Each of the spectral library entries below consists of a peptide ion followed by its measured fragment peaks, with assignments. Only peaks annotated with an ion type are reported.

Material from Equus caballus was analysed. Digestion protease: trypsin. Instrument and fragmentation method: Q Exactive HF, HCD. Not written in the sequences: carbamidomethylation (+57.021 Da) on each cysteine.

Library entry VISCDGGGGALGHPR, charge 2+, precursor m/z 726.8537
110.0712, 472 (Imm-H) / 175.1192, 604 (y1+) / 185.1648, 999 (a2+) / 213.1597, 363 (b2+) / 248.0683, 219 (internal-SC) / 272.1716, 656 (y2+) / 466.2528, 340 (y4+) / 620.7747, 283 (y13++) / 717.8409, 437 (prec-H2O++) / 718.3500, 468 (prec-NH3++) /
821.4252, 259 (y9+) / 878.4534, 899 (y10+) / 993.4799, 728 (y11+) / 1153.5093, 219 (y12+) / 1240.5497, 823 (y13+)
Match confidence: 99%

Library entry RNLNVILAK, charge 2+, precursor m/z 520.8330
129.1025, 999 (y1-H2O+) / 130.0866, 359 (y1-NH3+) / 147.1129, 568 (y1+) / 200.1391, 209 (y2-H2O+) / 218.1503, 352 (y2+) / 498.2791, 218 (b4+) / 597.3486, 724 (b5+) / 710.4329, 587 (b6+) / 823.5169, 289 (b7+)
Match confidence: 99%

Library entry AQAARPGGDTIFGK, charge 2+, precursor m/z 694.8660
120.0810, 489 (Imm-F) / 129.1024, 852 (y1-H2O+) / 130.0865, 436 (y1-NH3+) / 147.1128, 919 (y1+) / 186.1240, 262 (y2-H2O+) / 200.1031, 244 (b2+) / 204.1346, 921 (y2+) / 351.2027, 999 (y3+) / 463.2295, 139 (b10++) / 498.2798, 195 (b5+) /
565.3383, 146 (y5+) / 685.8665, 174 (prec-H2O++) / 824.3995, 535 (b9+) / 891.4558, 174 (y9+) / 907.4365, 158 (b10-H2O+) / 925.4481, 638 (b10+) / 1010.5361, 669 (a11+) / 1038.5317, 670 (b11+) / 1157.6068, 400 (a12+) / 1185.5995, 380 (b12+)
Match confidence: 99%